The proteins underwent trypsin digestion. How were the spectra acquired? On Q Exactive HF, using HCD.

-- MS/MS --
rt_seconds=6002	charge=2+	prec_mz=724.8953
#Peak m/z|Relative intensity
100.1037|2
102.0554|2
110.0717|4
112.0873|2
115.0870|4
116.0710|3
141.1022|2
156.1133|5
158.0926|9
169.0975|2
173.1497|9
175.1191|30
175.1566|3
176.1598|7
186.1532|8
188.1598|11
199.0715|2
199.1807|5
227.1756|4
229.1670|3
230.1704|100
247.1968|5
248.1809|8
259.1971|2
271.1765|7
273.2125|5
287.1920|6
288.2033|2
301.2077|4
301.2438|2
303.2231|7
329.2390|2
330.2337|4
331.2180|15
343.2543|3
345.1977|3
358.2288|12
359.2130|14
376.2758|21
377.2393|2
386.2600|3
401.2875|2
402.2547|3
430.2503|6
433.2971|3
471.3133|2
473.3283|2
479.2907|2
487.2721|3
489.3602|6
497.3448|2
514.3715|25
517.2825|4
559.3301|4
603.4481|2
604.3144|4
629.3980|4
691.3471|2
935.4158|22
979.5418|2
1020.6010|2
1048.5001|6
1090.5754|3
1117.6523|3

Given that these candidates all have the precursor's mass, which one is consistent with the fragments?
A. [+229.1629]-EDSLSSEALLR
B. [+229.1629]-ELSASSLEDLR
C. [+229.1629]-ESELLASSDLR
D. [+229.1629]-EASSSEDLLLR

D, peptide [+229.1629]-EASSSEDLLLR. Matching b and y ions: 6 for A, 5 for B, 4 for C and 13 for D.

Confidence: 99%
Fragment matches: y1 (175.1191), y2 (288.2033), y3 (401.2875), y4 (514.3715), y5 (629.3980), y10 (1090.5754), b1 (359.2130), b2 (430.2503), b3 (517.2825), b4 (604.3144), b5 (691.3471), b7 (935.4158), b8 (1048.5001), y1-NH3 (158.0926), y2-NH3 (271.1765), y4-NH3 (497.3448), a1 (331.2180), a2 (402.2547), imm. E (102.0554), imm. R-NH3 (112.0873), intact tag (230.1704)